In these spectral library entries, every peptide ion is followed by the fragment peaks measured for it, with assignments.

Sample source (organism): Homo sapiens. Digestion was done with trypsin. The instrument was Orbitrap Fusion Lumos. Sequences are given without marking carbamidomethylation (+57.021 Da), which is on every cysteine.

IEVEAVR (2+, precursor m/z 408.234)
pic 722.467 / 4
pic 702.377 / 62 [y6]
pic 684.368 / 9 [y6-18]
pic 678.360 / 3
pic 637.376 / 22
pic 631.388 / 4
pic 610.377 / 3
pic 609.382 / 5
pic 604.338 / 5
pic 573.335 / 100 [y5]
pic 569.895 / 2
pic 509.321 / 4
pic 503.292 / 2
pic 474.266 / 26 [y4]
pic 472.251 / 21
pic 460.276 / 4
pic 456.257 / 3 [y4-18]
pic 455.227 / 2
pic 437.310 / 2
pic 392.187 / 2
pic 389.253 / 2
pic 375.200 / 5
pic 352.808 / 2
pic 351.198 / 3
pic 347.193 / 6
pic 345.224 / 18 [y3]
pic 328.197 / 7 [y3-17]
pic 311.171 / 2
pic 300.156 / 5 [internal VEA]
pic 294.144 / 3
pic 274.189 / 3 [y2]
pic 270.188 / 2
pic 258.143 / 3
pic 257.159 / 4 [y2-17]
pic 253.165 / 4
pic 246.156 / 9
pic 244.165 / 3
pic 243.134 / 30 [b2]
pic 236.629 / 9
pic 235.106 / 3
pic 229.119 / 5 [internal EV]
pic 226.081 / 3
pic 223.155 / 3
pic 215.138 / 48 [a2]
pic 201.123 / 7 [internal EV-28]
pic 201.086 / 3 [internal EA]
pic 199.108 / 3
pic 197.127 / 4
pic 185.164 / 4
pic 183.112 / 4
pic 178.214 / 5
pic 175.118 / 28 [y1]
pic 175.103 / 2
pic 171.113 / 3 [internal AV]
pic 158.092 / 4 [y1-17]
pic 147.112 / 13
pic 143.118 / 3 [internal AV-28]
pic 136.075 / 10
pic 130.086 / 6
pic 129.102 / 14
pic 120.080 / 9
pic 110.071 / 11
pic 102.054 / 7 [imm(E)]
pic 87.099 / 4
Confidence: 0.99

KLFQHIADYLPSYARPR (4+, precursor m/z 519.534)
pic 940.464 / 13
pic 864.492 / 14
pic 846.455 / 18 [y7]
pic 829.435 / 13 [y7-17]
pic 811.423 / 9
pic 810.418 / 7
pic 790.451 / 8
pic 780.415 / 18 [y13^2 M+1]
pic 779.912 / 16 [y13^2]
pic 771.382 / 8 [y13-17^2]
pic 751.400 / 25
pic 750.403 / 7
pic 749.419 / 8 [y6]
pic 735.388 / 14
pic 711.887 / 12
pic 711.375 / 26 [y12^2]
pic 692.382 / 8 [precursor^3]
pic 663.787 / 12
pic 654.838 / 100 [y11^2]
pic 654.375 / 38 [b5]
pic 650.342 / 11
pic 649.682 / 18 [y16^3]
pic 641.774 / 14
pic 637.348 / 15 [b5-17]
pic 636.371 / 8 [b5-18]
pic 629.758 / 13
pic 619.320 / 33 [y10^2]
pic 612.318 / 12 [y15^3 M+1]
pic 611.984 / 8 [y15^3]
pic 600.319 / 10
pic 588.316 / 7
pic 579.290 / 14
pic 561.806 / 31 [y9^2]
pic 515.527 / 11 [precursor-17^4 M+1]
pic 515.275 / 9 [precursor-17^4]
pic 503.250 / 11
pic 502.265 / 7
pic 498.279 / 8
pic 485.242 / 8
pic 480.272 / 12 [y8^2]
pic 475.254 / 7
pic 450.253 / 7
pic 423.732 / 35 [y7^2]
pic 413.190 / 11 [internal FQH]
pic 374.206 / 11 [internal YLP]
pic 350.130 / 9
pic 347.232 / 7
pic 319.177 / 10 [b5-17^2]
pic 304.163 / 7
pic 299.063 / 22
pic 288.202 / 11
pic 287.174 / 18
pic 281.051 / 9
pic 259.180 / 15
pic 249.160 / 7
pic 244.164 / 7
pic 233.164 / 13
pic 215.138 / 9
pic 201.122 / 9
pic 199.108 / 9
pic 185.128 / 13 [internal IA]
pic 175.119 / 10 [y1]
pic 173.091 / 8
pic 157.133 / 34 [internal IA-28]
Confidence: 0.99